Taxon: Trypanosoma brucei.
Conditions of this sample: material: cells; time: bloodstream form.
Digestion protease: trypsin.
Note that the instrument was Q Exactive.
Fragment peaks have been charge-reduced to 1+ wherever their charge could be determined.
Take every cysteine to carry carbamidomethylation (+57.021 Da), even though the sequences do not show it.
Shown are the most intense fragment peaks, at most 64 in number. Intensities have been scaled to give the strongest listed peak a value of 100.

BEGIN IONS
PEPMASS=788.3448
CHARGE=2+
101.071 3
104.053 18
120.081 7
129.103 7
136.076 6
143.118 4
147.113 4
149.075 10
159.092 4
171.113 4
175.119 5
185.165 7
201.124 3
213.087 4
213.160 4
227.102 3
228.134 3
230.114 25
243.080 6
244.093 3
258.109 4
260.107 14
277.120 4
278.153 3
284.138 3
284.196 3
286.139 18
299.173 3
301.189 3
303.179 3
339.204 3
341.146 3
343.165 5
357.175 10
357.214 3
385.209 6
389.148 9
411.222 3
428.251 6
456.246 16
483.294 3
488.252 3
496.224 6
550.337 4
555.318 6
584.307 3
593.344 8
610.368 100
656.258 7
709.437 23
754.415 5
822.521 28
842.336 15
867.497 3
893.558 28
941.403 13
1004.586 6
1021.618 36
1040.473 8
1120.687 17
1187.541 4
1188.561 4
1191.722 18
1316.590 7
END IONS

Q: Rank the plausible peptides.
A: MQEFVVWCSMMK (prob. 99%)

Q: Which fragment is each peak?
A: 147.113 y1, 278.153 y2, 496.224 y4, 656.258 y5, 842.336 y6, 941.403 y7, 1040.473 y8, 1187.541 y9, 1316.590 y10, 260.107 b2, 389.148 b3, 129.103 y1-H2O, 243.080 b2-NH3, 101.071 imm Q, 104.053 imm M, 120.081 imm F, 159.092 imm W

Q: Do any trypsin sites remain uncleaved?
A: Zero missed sites.